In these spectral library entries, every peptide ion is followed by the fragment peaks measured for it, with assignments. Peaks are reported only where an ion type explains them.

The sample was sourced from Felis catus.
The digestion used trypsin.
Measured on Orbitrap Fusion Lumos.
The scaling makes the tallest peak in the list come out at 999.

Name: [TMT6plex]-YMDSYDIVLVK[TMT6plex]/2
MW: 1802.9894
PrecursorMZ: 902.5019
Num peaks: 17
136.0755 151 immonium Y
230.1697 999 whole tag
365.2383 97 a1
376.2755 503 y1
393.2323 205 b1
475.3444 196 y2
588.4282 274 y3
639.3010 449 b3
687.4956 128 y4
800.5806 114 y5
889.3959 112 b5
893.4988 90 precursor-18^2
1004.4234 639 b6
1165.7004 102 y8
1216.5789 259 b8
1329.6583 261 b9
1411.7642 87 y10
Probability: 0.99